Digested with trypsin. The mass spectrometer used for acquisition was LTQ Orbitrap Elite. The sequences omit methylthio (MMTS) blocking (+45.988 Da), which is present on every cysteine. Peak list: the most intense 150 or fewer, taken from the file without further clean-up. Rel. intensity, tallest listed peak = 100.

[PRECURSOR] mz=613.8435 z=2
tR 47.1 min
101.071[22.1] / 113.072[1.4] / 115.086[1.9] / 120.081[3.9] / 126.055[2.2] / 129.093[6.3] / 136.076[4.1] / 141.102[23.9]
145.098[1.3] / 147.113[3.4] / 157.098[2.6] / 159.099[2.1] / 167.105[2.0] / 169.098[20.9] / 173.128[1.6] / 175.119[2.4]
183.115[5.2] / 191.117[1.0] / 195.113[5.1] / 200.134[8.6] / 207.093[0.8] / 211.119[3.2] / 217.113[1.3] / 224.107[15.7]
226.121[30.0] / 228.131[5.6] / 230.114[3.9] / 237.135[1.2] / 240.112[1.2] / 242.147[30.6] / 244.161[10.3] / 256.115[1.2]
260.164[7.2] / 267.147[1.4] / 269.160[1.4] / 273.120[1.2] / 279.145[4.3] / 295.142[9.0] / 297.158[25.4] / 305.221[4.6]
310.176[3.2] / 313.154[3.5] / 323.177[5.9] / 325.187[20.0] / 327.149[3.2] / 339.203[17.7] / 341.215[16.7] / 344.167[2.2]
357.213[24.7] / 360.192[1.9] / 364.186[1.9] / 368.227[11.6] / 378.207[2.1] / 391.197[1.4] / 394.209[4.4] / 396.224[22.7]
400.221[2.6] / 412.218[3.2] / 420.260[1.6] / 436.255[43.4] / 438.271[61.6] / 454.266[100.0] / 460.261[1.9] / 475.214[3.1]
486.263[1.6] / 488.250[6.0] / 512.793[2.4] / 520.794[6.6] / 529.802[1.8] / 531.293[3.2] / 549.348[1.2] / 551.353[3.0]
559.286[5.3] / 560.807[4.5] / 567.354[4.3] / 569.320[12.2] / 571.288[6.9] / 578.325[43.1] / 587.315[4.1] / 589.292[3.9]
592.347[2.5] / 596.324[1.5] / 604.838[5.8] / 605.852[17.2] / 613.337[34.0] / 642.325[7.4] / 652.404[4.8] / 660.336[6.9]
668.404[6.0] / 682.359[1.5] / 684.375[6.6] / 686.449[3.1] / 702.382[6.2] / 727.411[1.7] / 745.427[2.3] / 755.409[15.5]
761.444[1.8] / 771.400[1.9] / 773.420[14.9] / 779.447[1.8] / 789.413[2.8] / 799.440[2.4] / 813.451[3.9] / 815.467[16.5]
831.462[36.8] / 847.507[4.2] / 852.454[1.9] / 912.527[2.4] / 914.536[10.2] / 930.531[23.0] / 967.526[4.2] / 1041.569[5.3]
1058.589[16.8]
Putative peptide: APQVYTIPPP[Oxidation]K
Certainty: 0.75
Also possible: APQVYTIPP[Oxidation]PK 0.15
Measured neutral mass: 1225.672 Da
Explained peaks (best match): 147.113 -> y_1, 260.164 -> y_2, 357.213 -> y_3, 454.266 -> y_4, 567.354 -> y_5, 668.404 -> y_6, 831.462 -> y_7, 930.531 -> y_8, 1058.589 -> y_9, 529.802 -> y_9^2+, 578.325 -> y_10^2+, 169.098 -> b_2, 297.158 -> b_3, 396.224 -> b_4, 559.286 -> b_5, 660.336 -> b_6, 773.420 -> b_7, 967.526 -> b_9, 339.203 -> y_3-H2O, 436.255 -> y_4-H2O, 813.451 -> y_7-H2O, 912.527 -> y_8-H2O, 1041.569 -> y_9-NH3, 520.794 -> y_9-H2O^2+, 569.320 -> y_10-H2O^2+, 279.145 -> b_3-H2O, 642.325 -> b_6-H2O, 755.409 -> b_7-H2O, 852.454 -> b_8-H2O, 141.102 -> a_2, 269.160 -> a_3, 368.227 -> a_4, 531.293 -> a_5, 745.427 -> a_7, 604.838 -> parent-H2O^2+, 195.113 -> internal PP, 226.121 -> internal PQ, 325.187 -> internal PQV, 364.186 -> internal VYT, 391.197 -> internal QVY, 488.250 -> internal PQVY, 702.382 -> internal PQVYTI, 101.071 -> imm(Q), 136.076 -> imm(Y)